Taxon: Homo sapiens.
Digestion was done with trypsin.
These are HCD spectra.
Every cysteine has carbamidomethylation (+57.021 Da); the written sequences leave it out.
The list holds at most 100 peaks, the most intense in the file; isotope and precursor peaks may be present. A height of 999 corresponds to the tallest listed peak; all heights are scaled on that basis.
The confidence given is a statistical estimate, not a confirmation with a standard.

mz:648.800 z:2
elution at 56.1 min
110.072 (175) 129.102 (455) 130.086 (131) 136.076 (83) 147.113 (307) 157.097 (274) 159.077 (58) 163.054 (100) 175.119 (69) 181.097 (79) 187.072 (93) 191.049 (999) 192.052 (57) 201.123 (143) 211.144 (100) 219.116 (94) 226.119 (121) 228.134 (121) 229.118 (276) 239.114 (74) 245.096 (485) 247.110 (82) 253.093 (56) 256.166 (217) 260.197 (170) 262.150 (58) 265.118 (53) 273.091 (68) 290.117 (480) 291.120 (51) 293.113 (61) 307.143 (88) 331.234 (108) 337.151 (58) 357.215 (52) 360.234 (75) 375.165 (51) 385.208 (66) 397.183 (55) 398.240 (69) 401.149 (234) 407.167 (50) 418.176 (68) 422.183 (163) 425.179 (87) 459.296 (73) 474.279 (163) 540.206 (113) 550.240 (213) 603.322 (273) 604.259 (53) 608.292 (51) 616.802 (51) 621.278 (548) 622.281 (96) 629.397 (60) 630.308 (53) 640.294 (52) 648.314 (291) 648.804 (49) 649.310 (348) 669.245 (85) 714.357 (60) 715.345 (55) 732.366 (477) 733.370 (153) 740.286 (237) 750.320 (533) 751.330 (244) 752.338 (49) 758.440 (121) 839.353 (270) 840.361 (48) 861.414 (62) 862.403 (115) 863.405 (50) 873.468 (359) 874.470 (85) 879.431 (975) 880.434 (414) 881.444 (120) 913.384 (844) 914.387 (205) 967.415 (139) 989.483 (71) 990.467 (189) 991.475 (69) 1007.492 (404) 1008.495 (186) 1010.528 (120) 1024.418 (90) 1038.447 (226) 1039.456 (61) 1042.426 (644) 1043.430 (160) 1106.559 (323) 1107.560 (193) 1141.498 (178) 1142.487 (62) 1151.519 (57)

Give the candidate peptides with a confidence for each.
[Carbamyl]-M[Oxidation]VQFEENGRK
Certainty: 90%
Close rivals: none found

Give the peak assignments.
y1 = 147.113 | y3 = 360.234 | y4 = 474.279 | y5 = 603.322 | y6 = 732.366 | y7 = 879.431 | y8 = 1007.492 | y9 = 1106.559 | b1 = 191.049 | b2 = 290.117 | b3 = 418.176 | y1-H2O = 129.102 | y1-NH3 = 130.086 | y6-H2O = 714.357 | y7-H2O = 861.414 | y7-NH3 = 862.403 | y8-H2O = 989.483 | y8-NH3 = 990.467 | b2-CH4SO = 226.119 | b3-NH3 = 401.149 | a1 = 163.054 | precursor-CH4SO²⁺ = 616.802 | precursor-NH3²⁺ = 640.294 | precursor²⁺ = 648.804 | b1 iso1 = 192.052 | b2 iso1 = 291.120 | y6 iso1 = 733.370 | y7-NH3 iso1 = 863.405 | y7 iso1 = 880.434 | y7 iso2 = 881.444 | y8-NH3 iso1 = 991.475 | y8 iso1 = 1008.495 | y9 iso1 = 1107.560

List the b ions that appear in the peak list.
b1, b2 and b3.

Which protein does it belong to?
T-complex protein 1 subunit gamma (CCT3, P49368), residues 182 to 191.